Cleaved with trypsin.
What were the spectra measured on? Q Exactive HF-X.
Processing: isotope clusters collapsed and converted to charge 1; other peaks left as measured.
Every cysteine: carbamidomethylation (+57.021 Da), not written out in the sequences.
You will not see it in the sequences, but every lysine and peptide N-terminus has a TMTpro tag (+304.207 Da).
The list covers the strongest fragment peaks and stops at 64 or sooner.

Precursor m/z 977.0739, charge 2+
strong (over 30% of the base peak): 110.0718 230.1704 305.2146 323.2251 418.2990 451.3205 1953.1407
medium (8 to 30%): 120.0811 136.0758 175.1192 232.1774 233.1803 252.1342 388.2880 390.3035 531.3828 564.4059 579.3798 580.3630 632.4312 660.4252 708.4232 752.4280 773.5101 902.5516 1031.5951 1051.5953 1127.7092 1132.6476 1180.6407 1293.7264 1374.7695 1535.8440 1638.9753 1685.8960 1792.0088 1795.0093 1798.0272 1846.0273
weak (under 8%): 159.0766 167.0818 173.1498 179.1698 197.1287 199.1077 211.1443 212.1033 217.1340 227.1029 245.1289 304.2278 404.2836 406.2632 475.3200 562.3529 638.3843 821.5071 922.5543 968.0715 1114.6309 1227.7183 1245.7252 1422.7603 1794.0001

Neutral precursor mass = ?
1952.133 Da, found by subtracting 1.00728 from the m/z and multiplying the difference by 2.

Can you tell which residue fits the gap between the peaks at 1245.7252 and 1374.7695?
The gap is 129.0443, which matches glutamate (E), residue mass 129.0426.

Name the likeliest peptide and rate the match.
IIELEETLEQK - 99%

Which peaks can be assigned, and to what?
cleaved tag (305.21); a1 (390.30); b1 (418.30); y1 (451.32); b2 (531.38); y2-NH3 (562.35); y2 (579.38); a3 (632.43); b3 (660.43); y3 (708.42); b4 (773.51); y4 (821.51); b5 (902.55); y5 (922.55); parent-H2O^2+ (968.07); b6 (1031.60); y6 (1051.60); b7-H2O (1114.63); b7 (1132.65); y7 (1180.64); b8-H2O (1227.72); b8 (1245.73); y8 (1293.73); b9 (1374.77); y9 (1422.76); y10 (1535.84); parent (1953.14)

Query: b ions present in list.
b1, b2, b3, b4, b5, b6, b7, b8 and b9.

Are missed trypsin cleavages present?
None present.

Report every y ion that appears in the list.
y1, y2, y3, y4, y5, y6, y7, y8, y9 and y10.

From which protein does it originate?
A-kinase anchor protein 9 isoform X1 (AKAP9, A0A9F5IGE3), residues 767 to 777.